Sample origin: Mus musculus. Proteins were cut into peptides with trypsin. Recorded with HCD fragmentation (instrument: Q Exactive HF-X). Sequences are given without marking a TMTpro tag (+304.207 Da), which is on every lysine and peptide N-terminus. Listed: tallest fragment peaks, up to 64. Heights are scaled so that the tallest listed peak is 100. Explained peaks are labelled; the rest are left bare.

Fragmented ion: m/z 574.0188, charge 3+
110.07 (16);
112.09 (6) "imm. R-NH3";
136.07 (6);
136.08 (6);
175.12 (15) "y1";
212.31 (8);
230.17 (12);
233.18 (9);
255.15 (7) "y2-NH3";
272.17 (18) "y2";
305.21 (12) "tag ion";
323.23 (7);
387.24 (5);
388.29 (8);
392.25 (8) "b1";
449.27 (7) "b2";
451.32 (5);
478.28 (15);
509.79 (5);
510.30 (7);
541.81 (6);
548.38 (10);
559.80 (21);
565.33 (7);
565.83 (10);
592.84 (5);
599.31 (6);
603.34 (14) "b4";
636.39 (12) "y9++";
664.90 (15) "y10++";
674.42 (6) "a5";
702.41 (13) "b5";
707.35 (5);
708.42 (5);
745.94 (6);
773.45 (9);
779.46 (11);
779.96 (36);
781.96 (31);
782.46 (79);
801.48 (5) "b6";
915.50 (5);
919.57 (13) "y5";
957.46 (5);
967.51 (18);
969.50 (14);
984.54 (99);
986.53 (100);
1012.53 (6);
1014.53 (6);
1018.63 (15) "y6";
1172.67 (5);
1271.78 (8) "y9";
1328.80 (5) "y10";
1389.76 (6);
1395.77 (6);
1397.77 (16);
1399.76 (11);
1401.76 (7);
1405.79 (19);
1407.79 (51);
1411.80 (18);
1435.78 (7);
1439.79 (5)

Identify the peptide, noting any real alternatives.
SGPGVVNTKPR
Probability correct: 0.99